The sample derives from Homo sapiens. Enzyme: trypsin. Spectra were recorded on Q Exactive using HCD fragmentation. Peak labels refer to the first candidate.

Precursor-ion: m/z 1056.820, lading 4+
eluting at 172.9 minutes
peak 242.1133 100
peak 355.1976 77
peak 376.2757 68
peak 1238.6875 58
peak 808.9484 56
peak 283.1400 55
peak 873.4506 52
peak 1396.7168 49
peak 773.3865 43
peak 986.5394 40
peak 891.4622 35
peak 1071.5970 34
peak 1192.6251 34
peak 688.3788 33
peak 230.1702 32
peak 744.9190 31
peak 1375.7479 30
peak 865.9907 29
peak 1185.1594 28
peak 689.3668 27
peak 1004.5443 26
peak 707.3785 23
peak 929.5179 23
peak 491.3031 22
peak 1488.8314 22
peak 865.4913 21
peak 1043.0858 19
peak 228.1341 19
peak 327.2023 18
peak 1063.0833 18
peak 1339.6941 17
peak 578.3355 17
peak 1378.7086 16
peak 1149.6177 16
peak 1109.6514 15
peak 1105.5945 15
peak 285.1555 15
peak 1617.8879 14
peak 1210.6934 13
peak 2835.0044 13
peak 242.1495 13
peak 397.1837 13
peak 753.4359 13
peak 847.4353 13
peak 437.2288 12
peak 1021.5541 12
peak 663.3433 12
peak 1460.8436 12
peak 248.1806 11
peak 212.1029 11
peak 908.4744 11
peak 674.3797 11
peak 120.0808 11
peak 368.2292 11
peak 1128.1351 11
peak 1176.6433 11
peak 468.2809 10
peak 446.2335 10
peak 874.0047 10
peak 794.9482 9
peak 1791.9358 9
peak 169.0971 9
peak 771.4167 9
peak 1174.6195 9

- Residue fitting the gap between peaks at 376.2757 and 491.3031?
  The step is 115.0274; aspartate (D) has residue mass 115.0269 and matches it.

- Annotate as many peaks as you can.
  y1+	376.2757
y2+	491.3031
y3+	578.3355
y4+	707.3785
b2+	242.1133
b3+	355.1976
b4+	468.2809
b9+	1109.6514
b10+	1238.6875
b11+	1375.7479
b11++	688.3788
b12+	1488.8314
b12++	744.9190
b13++	808.9484
b14++	865.4913
b15++	929.5179
b16++	986.5394
b17++	1043.0858
b18++	1071.5970
b19++	1128.1351
b20++	1185.1594
y4-H2O+	689.3668
y6-CH4SO+	891.4622
y7-CH4SO+	1004.5443
y8-CH4SO+	1105.5945
y9-CH4SO+	1192.6251
y10-CH4SO+	1339.6941
y11-CH4SO+	1396.7168
y15-CH4SO+	1791.9358
b18-NH3++	1063.0833
b20-NH3++	1176.6433
a3+	327.2023
a10+	1210.6934
a12+	1460.8436
int. PA	169.0971
int. NP	212.1029
int. NL	228.1341
int. QI	242.1495
int. NPA	283.1400
int. NLG	285.1555
int. NPAN	397.1837
int. PIRFQE	771.4167
imm. F	120.0808
tag ion	230.1702
b14++ isotope	865.9907

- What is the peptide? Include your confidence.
  [Acetyl]-AQILPIRFQEHLQLQNLGINPANIGFSTLTM[Oxidation]ESDK[TMT6plex] (probable)